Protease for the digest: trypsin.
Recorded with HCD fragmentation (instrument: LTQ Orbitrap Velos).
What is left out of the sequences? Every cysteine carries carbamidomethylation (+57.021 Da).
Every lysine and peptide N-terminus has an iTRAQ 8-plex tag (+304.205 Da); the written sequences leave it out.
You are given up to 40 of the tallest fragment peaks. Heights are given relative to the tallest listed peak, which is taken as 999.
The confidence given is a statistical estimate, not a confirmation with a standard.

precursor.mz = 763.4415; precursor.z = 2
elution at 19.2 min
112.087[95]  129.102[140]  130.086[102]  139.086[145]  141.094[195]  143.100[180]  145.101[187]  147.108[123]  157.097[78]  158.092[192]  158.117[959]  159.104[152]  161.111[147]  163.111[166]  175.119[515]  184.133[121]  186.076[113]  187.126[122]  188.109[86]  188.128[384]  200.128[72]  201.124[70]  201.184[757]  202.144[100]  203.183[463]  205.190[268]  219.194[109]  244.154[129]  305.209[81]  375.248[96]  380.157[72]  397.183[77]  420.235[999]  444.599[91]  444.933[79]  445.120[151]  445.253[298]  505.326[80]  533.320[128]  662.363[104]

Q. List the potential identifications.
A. DLEKQER (probable, 95%)

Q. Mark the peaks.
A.
112.087 imm. R-NH3
158.092 y1-NH3
175.119 y1
305.209 cleaved tag
420.235 b1
505.326 a2
533.320 b2
662.363 b3

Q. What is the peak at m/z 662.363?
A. m/z 662.363 is due to b3, that is, the first 3 residues (DLE), charge 1+.

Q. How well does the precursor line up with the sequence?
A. The error is -2.4 ppm relative to the theoretical m/z of 763.4433.

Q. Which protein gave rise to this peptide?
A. Hypoxia up-regulated protein 1 (Hyou1, Q63617, Rattus norvegicus), residues 730 to 736 (shared; other genes: 1).

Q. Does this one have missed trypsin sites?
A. Missed cleavage count: 1; located after K4.